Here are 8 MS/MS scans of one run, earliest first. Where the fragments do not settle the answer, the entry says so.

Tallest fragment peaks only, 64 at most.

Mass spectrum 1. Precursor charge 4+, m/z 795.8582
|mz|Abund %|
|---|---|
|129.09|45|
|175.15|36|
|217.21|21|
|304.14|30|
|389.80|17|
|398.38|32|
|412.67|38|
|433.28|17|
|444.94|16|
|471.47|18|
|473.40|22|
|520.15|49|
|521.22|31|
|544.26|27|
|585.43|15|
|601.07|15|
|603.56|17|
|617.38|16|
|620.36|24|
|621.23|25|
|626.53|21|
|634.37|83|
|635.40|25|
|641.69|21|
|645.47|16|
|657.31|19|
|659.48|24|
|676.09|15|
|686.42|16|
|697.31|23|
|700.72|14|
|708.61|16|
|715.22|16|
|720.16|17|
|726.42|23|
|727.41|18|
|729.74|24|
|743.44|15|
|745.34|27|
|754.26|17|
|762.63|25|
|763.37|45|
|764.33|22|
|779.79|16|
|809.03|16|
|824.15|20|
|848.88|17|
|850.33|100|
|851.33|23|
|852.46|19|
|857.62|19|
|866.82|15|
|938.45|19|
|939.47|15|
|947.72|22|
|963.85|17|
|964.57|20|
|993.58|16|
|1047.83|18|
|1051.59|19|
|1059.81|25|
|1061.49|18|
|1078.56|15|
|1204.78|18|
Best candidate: KSSVAALS(+79.97)PFTNNHHASSGQNNSENSEER at M+1 (more likely than not, 75%); else KSSVAALSPFT(+79.97)NNHHASSGQNNSENSEER at M+1 (less likely, 15%)
Annotated peaks under the best match: {"y7": 850.33, "y5": 634.37, "y4": 520.15, "y6": 763.37, "b8²⁺": 412.67, "y1": 175.15, "y2": 304.14, "y6-H2O": 745.34, "b6": 544.26, "y5 iso1": 635.40, "b21-H3PO4²⁺": 1059.81, "b8-H3PO4": 726.42, "y7 iso1": 851.33, "y6 iso1": 764.33, "b5": 473.40, "y3²⁺": 217.21, "b7": 657.31, "b20²⁺": 1051.59, "b19-H3PO4²⁺": 938.45, "y3": 433.28, "y9": 1078.56, "b11²⁺": 585.43}

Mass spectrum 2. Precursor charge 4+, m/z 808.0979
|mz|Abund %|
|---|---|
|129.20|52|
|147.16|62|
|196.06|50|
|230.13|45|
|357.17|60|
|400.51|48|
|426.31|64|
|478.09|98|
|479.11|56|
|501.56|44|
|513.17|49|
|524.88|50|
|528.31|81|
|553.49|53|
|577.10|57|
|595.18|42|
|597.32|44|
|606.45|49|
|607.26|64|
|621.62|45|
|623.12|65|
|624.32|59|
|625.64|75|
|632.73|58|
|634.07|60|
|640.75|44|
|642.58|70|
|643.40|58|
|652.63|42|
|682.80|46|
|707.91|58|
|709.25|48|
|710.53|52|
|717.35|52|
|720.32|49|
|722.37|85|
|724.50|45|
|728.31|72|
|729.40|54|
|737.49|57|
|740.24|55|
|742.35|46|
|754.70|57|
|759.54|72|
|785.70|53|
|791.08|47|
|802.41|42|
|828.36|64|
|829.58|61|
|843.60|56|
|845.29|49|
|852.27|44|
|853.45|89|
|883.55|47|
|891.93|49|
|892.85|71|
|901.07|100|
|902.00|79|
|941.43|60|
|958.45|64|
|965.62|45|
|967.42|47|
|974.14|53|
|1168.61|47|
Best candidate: QLAHEEHINNDGDNDDENSNNIESS(+79.97)PLK at M+1 (less likely, 30%)
Annotated peaks: {"y7": 853.45, "b8": 958.45, "y1": 147.16, "y3": 357.17, "b13²⁺": 737.49, "y6": 740.24, "b17²⁺": 974.14, "b7": 845.29, "y10": 1168.61, "y8": 967.42, "b15²⁺": 852.27}

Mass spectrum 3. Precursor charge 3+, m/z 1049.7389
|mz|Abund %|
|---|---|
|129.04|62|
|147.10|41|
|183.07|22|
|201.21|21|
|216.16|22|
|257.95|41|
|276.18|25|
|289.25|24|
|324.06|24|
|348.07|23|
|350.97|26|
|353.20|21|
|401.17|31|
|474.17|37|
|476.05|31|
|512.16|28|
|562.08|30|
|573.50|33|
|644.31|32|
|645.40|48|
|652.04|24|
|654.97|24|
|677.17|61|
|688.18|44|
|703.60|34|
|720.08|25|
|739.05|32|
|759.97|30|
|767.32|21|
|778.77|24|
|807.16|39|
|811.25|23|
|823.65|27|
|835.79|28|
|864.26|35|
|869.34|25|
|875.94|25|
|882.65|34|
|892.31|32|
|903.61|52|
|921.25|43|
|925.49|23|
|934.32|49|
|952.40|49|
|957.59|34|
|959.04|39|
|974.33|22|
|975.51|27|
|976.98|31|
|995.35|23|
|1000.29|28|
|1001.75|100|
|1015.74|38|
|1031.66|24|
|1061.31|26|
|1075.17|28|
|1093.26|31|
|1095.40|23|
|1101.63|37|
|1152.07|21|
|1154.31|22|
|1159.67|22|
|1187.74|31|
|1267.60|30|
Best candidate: DERNEYGSGSGNGSGSGSC(+57.02)DTATNDS(+79.97)DLEK at M+1 (more likely than not, 75%); else DERNEYGSGSGNGS(+79.97)GSGSC(+57.02)DTATNDSDLEK at M+1 (less likely, 5%); else DERNEYGSGSGNGSGSGS(+79.97)C(+57.02)DTATNDSDLEK at M+1 (less likely, 5%)
Annotated peaks under the best match: {"y1-H2O": 129.04, "y6-H3PO4": 688.18, "y1": 147.10, "b6": 807.16, "b7": 864.26, "b5": 644.31, "b3": 401.17, "y26-H3PO4²⁺": 1267.60, "y2": 276.18, "b10": 1095.40, "y9-H3PO4": 974.33, "b3²⁺": 201.21}

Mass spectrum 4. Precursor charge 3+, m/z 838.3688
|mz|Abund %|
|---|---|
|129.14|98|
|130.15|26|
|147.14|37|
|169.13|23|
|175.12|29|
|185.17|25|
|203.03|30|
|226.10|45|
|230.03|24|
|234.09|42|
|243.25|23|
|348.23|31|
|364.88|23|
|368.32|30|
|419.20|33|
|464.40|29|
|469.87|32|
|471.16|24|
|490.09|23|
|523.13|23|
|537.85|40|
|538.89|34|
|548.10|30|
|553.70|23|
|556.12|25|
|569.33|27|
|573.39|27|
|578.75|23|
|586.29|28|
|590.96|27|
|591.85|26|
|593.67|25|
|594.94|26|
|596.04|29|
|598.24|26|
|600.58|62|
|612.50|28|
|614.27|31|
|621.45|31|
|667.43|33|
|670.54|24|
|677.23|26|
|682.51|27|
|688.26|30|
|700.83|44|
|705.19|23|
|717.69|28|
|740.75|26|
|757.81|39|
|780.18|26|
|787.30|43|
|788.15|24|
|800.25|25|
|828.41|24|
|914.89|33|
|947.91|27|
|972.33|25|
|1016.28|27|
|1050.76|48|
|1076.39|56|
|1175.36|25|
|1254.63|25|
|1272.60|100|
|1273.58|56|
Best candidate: N(+0.98)S(+79.97)LSSDNLSNKPVSSDVSHDDSK (more likely than not, 70%); else NSLS(+79.97)SDNLSNKPVSSDVSHDDSK at M+1 (less likely, 5%)
Annotated peaks under the best match: {"y12": 1272.60, "y1-H2O": 129.14, "y10": 1076.39, "y12 iso1": 1273.58, "y13²⁺": 700.83, "y7": 787.30, "y2": 234.09, "y14²⁺": 757.81, "y1": 147.14, "y17²⁺": 914.89, "b11²⁺": 621.45, "y6": 688.26, "y3²⁺": 175.12, "y19²⁺ or b19-H2O²⁺": 1016.28, "b18-H2O²⁺": 947.91, "y22³⁺": 800.25, "y9-NH3 or y18²⁺": 972.33, "y7 iso1": 788.15, "b13-H3PO4²⁺": 670.54}

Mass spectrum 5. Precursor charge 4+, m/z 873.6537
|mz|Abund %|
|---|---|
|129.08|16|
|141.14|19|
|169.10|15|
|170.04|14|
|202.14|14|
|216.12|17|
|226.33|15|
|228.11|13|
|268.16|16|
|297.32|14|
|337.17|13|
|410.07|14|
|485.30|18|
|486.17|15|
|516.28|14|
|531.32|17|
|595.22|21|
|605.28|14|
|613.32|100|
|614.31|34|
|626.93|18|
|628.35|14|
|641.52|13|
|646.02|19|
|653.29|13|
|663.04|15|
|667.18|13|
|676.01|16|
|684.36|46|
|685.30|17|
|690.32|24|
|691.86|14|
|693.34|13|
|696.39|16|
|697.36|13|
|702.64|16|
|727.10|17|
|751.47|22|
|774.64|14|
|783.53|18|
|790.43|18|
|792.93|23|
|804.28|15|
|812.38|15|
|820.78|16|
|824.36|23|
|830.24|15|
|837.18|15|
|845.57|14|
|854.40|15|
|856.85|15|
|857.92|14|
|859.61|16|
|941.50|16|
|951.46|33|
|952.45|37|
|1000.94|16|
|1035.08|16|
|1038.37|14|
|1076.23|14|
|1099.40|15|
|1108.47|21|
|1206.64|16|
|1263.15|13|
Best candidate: AM(+15.99)NT(+79.97)PEGKNESFHDNLSESQVQPAVAPPNTGK at M+1 (about even, 55%); else AM(+15.99)NTPEGKNES(+79.97)FHDNLSESQVQPAVAPPNTGK at M+1 (less likely, 20%); else AM(+15.99)NTPEGKNESFHDNLS(+79.97)ESQVQPAVAPPNTGK at M+1 (less likely, 5%)
Annotated peaks under the best match: {"y6": 613.32, "y7": 684.36, "y6 iso1": 614.31, "y10": 951.46, "y8": 783.53, "y7 iso1": 685.30, "y1-H2O": 129.08, "b21²⁺": 1206.64, "b16²⁺ or b9-H3PO4": 941.50, "y9": 854.40, "b11²⁺ or b16³⁺": 628.35, "y5": 516.28}

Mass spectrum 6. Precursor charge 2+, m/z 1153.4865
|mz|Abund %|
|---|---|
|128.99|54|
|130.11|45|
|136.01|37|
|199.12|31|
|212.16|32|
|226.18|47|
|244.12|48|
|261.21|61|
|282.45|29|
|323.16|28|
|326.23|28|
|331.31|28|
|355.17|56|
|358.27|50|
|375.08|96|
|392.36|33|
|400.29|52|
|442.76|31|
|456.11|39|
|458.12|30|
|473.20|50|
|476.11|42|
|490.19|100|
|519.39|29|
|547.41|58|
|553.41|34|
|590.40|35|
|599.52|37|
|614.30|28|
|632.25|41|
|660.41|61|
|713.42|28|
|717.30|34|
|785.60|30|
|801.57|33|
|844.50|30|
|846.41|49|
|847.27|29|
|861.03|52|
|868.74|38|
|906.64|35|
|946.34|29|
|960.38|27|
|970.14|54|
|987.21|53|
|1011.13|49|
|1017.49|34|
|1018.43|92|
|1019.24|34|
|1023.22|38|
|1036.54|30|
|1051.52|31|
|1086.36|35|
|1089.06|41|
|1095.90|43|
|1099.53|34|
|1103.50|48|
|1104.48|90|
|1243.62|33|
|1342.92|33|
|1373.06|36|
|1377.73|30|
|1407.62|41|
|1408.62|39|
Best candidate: RS(+79.97)SSFLGQGDSTSDFYDNNK at M+1 (about even, 60%); else RSSS(+79.97)FLGQGDSTSDFYDNNK at M+1 (less likely, 30%); else RSS(+79.97)SFLGQGDSTSDFYDNNK at M+1 (less likely, 5%)
Annotated peaks under the best match: {"y4": 490.19, "y3": 375.08, "y2": 261.21, "b6-H3PO4": 660.41, "b5-H3PO4": 547.41, "a1 or y1-H2O": 128.99, "b4-H3PO4": 400.29, "y9": 1103.50, "b2-H3PO4": 226.18, "b14-H3PO4": 1407.62, "b14-H3PO4 iso1": 1408.62, "imm(Y)": 136.01, "b10-H3PO4": 1017.49, "b7-H3PO4": 717.30}

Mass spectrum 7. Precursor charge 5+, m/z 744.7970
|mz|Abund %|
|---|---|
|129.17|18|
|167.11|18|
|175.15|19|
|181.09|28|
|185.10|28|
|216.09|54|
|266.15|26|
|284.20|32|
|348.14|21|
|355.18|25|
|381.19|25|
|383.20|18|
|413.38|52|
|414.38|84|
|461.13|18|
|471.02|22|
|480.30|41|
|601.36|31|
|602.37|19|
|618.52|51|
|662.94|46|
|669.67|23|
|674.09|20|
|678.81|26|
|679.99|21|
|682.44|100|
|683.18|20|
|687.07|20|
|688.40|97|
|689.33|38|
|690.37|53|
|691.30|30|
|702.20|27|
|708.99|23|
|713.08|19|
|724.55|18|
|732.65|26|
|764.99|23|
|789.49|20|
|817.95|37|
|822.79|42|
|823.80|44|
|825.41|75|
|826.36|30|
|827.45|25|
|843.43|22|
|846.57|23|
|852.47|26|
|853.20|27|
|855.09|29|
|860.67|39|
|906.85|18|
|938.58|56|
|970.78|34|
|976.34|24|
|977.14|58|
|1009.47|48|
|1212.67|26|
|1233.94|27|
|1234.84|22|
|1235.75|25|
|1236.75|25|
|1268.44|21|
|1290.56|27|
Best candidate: SQPPSVVPLHLTTSTSRKT(+79.97)EQEPSLLHSAIIER at M+1 (less likely, 20%); else SQPPSVVPLHLTTS(+79.97)TSRKTEQEPSLLHSAIIER at M+1 (less likely, 15%); else SQPPSVVPLHLTTSTS(+79.97)RKTEQEPSLLHSAIIER at M+1 (less likely, 15%); else SQPPS(+79.97)VVPLHLTTSTSRKTEQEPSLLHSAIIER at M+1 (less likely, 10%)
Annotated peaks under the best match: {"y6": 688.40, "y7": 825.41, "y8": 938.58, "b2": 216.09, "y7²⁺": 413.38, "y11²⁺": 618.52, "y6 iso1": 689.33, "y5": 601.36, "y7 iso1": 826.36, "y11": 1235.75, "y12²⁺": 683.18, "y1": 175.15}

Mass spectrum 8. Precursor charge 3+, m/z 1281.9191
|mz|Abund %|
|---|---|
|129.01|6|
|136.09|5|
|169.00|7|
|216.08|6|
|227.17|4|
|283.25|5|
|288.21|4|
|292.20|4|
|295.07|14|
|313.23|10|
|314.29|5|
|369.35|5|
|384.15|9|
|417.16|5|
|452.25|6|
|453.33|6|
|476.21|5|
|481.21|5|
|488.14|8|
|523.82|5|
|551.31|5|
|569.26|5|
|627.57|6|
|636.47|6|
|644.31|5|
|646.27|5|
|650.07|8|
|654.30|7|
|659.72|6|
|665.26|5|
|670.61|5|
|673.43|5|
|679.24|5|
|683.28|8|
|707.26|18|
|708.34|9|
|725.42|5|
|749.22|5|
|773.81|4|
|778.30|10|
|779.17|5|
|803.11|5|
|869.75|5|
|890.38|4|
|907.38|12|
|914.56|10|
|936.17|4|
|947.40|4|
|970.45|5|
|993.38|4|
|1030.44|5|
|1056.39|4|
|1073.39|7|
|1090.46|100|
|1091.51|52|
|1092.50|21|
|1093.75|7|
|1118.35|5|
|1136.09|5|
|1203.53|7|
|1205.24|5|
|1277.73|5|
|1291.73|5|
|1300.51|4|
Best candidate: WTNDHPSS(+79.97)PSQYQYPSQPALSTSIPSQAPSFSNR at M+1 (less likely, 25%); else WTNDHPSSPSQYQYPSQPALS(+79.97)TSIPSQAPSFSNR at M+1 (less likely, 15%); else WTNDHPSSPSQY(+79.97)QYPSQPALSTSIPSQAPSFSNR at M+1 (less likely, 10%); else WTNDHPSSPSQYQYPSQPALST(+79.97)SIPSQAPSFSNR at M+1 (less likely, 10%)
Annotated peaks under the best match: {"y10": 1090.46, "y10 iso1": 1091.51, "y6": 707.26, "b8-H3PO4": 907.38, "y7": 778.30, "b3-H2O": 384.15, "y6 iso1": 708.34, "y11": 1203.53, "y10-NH3": 1073.39, "b5": 654.30, "y7 iso1": 779.17, "imm(Y)": 136.09, "b2": 288.21}

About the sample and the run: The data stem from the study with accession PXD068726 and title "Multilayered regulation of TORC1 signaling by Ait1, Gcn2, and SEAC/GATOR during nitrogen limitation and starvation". Derived from Saccharomyces cerevisiae. Digestion was done with trypsin. The instrument used was Orbitrap Fusion Lumos. Expect fragment mass errors of up to 0.5 m/z.